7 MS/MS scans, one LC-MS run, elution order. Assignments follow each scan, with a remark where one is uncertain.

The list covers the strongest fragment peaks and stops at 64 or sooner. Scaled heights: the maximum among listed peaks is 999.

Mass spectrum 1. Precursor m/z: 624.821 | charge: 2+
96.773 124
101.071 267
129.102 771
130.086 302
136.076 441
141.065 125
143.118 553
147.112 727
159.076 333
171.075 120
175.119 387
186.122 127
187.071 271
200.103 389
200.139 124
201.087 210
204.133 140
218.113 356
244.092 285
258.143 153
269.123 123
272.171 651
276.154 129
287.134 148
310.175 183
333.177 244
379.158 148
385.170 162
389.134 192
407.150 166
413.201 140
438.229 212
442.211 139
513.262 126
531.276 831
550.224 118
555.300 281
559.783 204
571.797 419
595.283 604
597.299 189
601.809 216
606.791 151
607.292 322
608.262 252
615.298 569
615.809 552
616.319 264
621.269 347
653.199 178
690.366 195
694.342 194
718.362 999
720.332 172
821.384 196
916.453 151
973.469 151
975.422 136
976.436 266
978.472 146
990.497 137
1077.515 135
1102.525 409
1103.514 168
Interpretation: [Carbamidomethyl]-GRGQVYPTGEK
Match probability: 0.50
Other possibilities: something else (prob. 0.50)
Ions assigned:
96.773 124 none
101.071 267 immonium Q
129.102 771 y1-H2O
130.086 302 y1-NH3
136.076 441 immonium Y
141.065 125 none
143.118 553 none
147.112 727 y1
159.076 333 none
171.075 120 none
175.119 387 none
186.122 127 none
187.071 271 none
200.103 389 none
200.139 124 none
201.087 210 none
204.133 140 none
218.113 356 none
244.092 285 none
258.143 153 y2-H2O
269.123 123 none
272.171 651 none
276.154 129 y2
287.134 148 none
310.175 183 none
333.177 244 y3
379.158 148 none
385.170 162 PTGE internal
389.134 192 none
407.150 166 none
413.201 140 none
438.229 212 none
442.211 139 none
513.262 126 y5-H2O
531.276 831 y5
550.224 118 none
555.300 281 b5
559.783 204 none
571.797 419 none
595.283 604 none
597.299 189 none
601.809 216 none
606.791 151 none
607.292 322 none
608.262 252 none
615.298 569 none
615.809 552 p-H2O^2
616.319 264 none
621.269 347 none
653.199 178 none
690.366 195 a6
694.342 194 y6
718.362 999 b6
720.332 172 none
821.384 196 none
916.453 151 b8
973.469 151 none
975.422 136 none
976.436 266 none
978.472 146 none
990.497 137 none
1077.515 135 none
1102.525 409 b10
1103.514 168 none

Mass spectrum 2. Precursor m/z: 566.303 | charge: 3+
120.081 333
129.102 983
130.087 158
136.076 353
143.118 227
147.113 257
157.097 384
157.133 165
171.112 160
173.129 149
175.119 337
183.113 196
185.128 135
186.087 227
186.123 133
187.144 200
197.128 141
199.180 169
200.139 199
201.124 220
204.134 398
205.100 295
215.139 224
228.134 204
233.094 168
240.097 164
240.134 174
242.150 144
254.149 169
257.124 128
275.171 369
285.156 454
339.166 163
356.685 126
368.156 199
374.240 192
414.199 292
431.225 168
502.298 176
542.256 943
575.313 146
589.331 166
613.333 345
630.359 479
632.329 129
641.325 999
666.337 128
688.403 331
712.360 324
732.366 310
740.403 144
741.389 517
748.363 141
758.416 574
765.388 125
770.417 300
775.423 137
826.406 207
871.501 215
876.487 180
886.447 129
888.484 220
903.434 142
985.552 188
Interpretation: [Carbamidomethyl]-VQEQVANIQQQVAGK
Match probability: 0.90
Other possibilities: none
Share of listed intensity explained: 57%
Bonds covered: 14 of 14
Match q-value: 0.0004
Ions assigned:
120.081 333 none
129.102 983 a1
130.087 158 y1-NH3
136.076 353 none
143.118 227 VA-CO internal
147.113 257 y1
157.097 384 b1
157.133 165 none
171.112 160 VA internal
173.129 149 none
175.119 337 none
183.113 196 none
185.128 135 none
186.087 227 AN internal
186.123 133 y2-H2O
187.144 200 none
197.128 141 none
199.180 169 none
200.139 199 QV-CO internal
201.124 220 none
204.134 398 y2
205.100 295 none
215.139 224 none
228.134 204 QV internal
233.094 168 none
240.097 164 none
240.134 174 none
242.150 144 IQ internal
254.149 169 none
257.124 128 QQ internal
275.171 369 y3
285.156 454 b2
339.166 163 none
356.685 126 none
368.156 199 none
374.240 192 y4
414.199 292 b3
431.225 168 none
502.298 176 y5
542.256 943 b4
575.313 146 none
589.331 166 none
613.333 345 y6-NH3
630.359 479 y6
632.329 129 none
641.325 999 b5
666.337 128 none
688.403 331 none
712.360 324 b6
732.366 310 none
740.403 144 none
741.389 517 y7-NH3
748.363 141 none
758.416 574 y7
765.388 125 none
770.417 300 none
775.423 137 none
826.406 207 b7
871.501 215 y8
876.487 180 none
886.447 129 none
888.484 220 none
903.434 142 none
985.552 188 none

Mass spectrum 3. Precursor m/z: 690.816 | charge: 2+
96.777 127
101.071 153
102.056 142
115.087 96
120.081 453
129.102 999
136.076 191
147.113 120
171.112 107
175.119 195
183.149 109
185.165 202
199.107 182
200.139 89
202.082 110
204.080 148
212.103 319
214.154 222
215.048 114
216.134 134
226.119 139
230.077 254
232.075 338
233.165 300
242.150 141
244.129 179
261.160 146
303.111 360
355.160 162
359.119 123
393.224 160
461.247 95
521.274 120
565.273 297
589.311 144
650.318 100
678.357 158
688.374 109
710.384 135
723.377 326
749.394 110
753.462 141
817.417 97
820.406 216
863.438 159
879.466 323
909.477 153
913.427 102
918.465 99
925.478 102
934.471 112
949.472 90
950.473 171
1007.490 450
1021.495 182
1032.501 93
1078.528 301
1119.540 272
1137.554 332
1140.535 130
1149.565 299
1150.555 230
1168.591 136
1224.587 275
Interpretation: AC[Carbamidomethyl]AAGSNAIGDAFR
Match probability: 0.90
Other possibilities: none
Share of listed intensity explained: 30%
Bonds covered: 10 of 13
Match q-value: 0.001
Ions assigned:
96.777 127 none
101.071 153 none
102.056 142 none
115.087 96 none
120.081 453 immonium F
129.102 999 none
136.076 191 none
147.113 120 none
171.112 107 none
175.119 195 y1
183.149 109 none
185.165 202 none
199.107 182 none
200.139 89 none
202.082 110 none
204.080 148 a2
212.103 319 none
214.154 222 none
215.048 114 none
216.134 134 none
226.119 139 none
230.077 254 none
232.075 338 b2
233.165 300 none
242.150 141 AIG internal
244.129 179 none
261.160 146 none
303.111 360 b3
355.160 162 none
359.119 123 none
393.224 160 y3
461.247 95 none
521.274 120 none
565.273 297 y5
589.311 144 none
650.318 100 none
678.357 158 y6
688.374 109 none
710.384 135 none
723.377 326 none
749.394 110 y7
753.462 141 none
817.417 97 none
820.406 216 none
863.438 159 y8
879.466 323 none
909.477 153 none
913.427 102 none
918.465 99 none
925.478 102 none
934.471 112 none
949.472 90 none
950.473 171 y9
1007.490 450 y10
1021.495 182 none
1032.501 93 none
1078.528 301 y11
1119.540 272 none
1137.554 332 none
1140.535 130 none
1149.565 299 y12
1150.555 230 none
1168.591 136 none
1224.587 275 none

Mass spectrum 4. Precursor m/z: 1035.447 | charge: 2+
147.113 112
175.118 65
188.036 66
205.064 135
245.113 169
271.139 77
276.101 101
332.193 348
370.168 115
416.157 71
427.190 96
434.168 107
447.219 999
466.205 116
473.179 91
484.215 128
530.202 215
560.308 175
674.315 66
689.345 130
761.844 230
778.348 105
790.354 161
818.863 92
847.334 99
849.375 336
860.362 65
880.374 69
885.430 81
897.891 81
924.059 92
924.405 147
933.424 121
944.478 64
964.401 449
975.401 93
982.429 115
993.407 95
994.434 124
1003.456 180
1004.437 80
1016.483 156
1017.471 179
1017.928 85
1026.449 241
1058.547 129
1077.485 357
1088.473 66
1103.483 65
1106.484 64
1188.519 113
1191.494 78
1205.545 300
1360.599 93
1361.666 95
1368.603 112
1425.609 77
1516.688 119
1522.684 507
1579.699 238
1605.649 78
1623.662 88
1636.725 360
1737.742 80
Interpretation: GM[Oxidation]AGTGGPGYQIDC[Carbamidomethyl]EIN[Deamidated]GQK
Match probability: 0.99
Other possibilities: none
Share of listed intensity explained: 74%
Bonds covered: 15 of 19
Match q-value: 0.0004
Ions assigned:
147.113 112 y1
175.118 65 none
188.036 66 none
205.064 135 b2
245.113 169 none
271.139 77 none
276.101 101 b3
332.193 348 y3
370.168 115 b5-CH4SO
416.157 71 b5-H2O
427.190 96 b6-CH4SO
434.168 107 b5
447.219 999 y4
466.205 116 none
473.179 91 b6-H2O
484.215 128 b7-CH4SO
530.202 215 b7-H2O
560.308 175 y5
674.315 66 PGYQID internal
689.345 130 y6
761.844 230 y13^2
778.348 105 none
790.354 161 y14^2
818.863 92 y15^2
847.334 99 b10-H2O
849.375 336 y7
860.362 65 none
880.374 69 none
885.430 81 none
897.891 81 y17^2
924.059 92 none
924.405 147 y18-H2O^2
933.424 121 y18^2
944.478 64 none
964.401 449 y8
975.401 93 b11-H2O
982.429 115 none
993.407 95 b11
994.434 124 none
1003.456 180 none
1004.437 80 none
1016.483 156 none
1017.471 179 none
1017.928 85 none
1026.449 241 p-H2O^2
1058.547 129 none
1077.485 357 y9
1088.473 66 b12-H2O
1103.483 65 none
1106.484 64 b12
1188.519 113 y10-NH3
1191.494 78 none
1205.545 300 y10
1360.599 93 none
1361.666 95 none
1368.603 112 y11
1425.609 77 none
1516.688 119 none
1522.684 507 y13
1579.699 238 y14
1605.649 78 b16-H2O
1623.662 88 b16
1636.725 360 y15
1737.742 80 none

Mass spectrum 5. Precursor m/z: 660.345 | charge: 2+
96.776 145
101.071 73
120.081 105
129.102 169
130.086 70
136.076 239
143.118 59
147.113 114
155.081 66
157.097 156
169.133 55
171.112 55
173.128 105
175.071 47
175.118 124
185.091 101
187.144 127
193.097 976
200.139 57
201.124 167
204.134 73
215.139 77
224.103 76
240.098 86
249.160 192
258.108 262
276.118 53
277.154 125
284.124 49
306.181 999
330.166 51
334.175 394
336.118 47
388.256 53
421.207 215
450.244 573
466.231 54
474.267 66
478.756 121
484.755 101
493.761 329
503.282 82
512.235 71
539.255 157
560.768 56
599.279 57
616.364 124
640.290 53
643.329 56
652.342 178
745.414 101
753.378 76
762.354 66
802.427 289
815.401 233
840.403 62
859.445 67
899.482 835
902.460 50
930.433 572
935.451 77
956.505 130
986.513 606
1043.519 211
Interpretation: no confident match

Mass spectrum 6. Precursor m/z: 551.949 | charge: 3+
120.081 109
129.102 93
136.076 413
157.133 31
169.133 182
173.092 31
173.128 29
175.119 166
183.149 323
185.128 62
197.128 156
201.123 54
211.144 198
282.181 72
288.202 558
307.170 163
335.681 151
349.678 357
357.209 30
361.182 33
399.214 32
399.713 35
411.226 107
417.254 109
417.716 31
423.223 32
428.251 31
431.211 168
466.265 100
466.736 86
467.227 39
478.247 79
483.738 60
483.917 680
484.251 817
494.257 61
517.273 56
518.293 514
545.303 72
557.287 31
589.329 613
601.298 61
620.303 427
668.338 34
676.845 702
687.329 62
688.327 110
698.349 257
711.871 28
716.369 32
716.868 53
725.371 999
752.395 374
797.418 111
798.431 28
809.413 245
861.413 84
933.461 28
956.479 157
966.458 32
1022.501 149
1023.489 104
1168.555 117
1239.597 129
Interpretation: unidentified

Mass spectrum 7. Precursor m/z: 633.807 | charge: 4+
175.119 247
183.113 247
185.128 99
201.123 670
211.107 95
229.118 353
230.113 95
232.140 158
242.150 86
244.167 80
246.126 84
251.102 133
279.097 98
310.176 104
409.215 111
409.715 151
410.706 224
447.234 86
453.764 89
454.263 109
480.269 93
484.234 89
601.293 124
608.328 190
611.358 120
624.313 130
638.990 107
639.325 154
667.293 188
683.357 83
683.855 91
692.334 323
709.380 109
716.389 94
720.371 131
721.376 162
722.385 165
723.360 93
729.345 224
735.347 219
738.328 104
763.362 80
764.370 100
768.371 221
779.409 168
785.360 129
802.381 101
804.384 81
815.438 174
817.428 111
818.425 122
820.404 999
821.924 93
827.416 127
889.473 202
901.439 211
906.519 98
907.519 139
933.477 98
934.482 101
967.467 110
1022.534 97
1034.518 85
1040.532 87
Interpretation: EVVEC[Carbamidomethyl]IC[Carbamidomethyl]SHLDQLKPDGAPHAR selected as M+1
Match probability: 0.99
Other possibilities: none
Share of listed intensity explained: 46%
Bonds covered: 10 of 21
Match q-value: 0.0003
Ions assigned:
175.119 247 y1
183.113 247 none
185.128 99 none
201.123 670 a2
211.107 95 b2-H2O
229.118 353 b2
230.113 95 none
232.140 158 none
242.150 86 QL internal
244.167 80 none
246.126 84 none
251.102 133 none
279.097 98 none
310.176 104 b3-H2O
409.215 111 none
409.715 151 none
410.706 224 y8^2
447.234 86 none
453.764 89 none
454.263 109 LKPD internal
480.269 93 y4
484.234 89 none
601.293 124 y16^3
608.328 190 y6
611.358 120 none
624.313 130 none
638.990 107 y17^3
639.325 154 y17^3+i
667.293 188 none
683.357 83 none
683.855 91 none
692.334 323 y18^3
709.380 109 y13^2
716.389 94 none
720.371 131 none
721.376 162 none
722.385 165 none
723.360 93 none
729.345 224 none
735.347 219 y19^3
738.328 104 none
763.362 80 none
764.370 100 none
768.371 221 y20^3
779.409 168 none
785.360 129 none
802.381 101 none
804.384 81 none
815.438 174 none
817.428 111 none
818.425 122 none
820.404 999 y8
821.924 93 none
827.416 127 none
889.473 202 none
901.439 211 y16^2
906.519 98 none
907.519 139 none
933.477 98 none
934.482 101 none
967.467 110 none
1022.534 97 none
1034.518 85 none
1040.532 87 none

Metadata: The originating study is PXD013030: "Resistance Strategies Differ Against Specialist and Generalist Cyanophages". The sample: organism: Synechococcus; treatment: cyanophage infection. Proteolytic enzyme: trypsin. Instrument used: Q Exactive. Fragmentation used: HCD.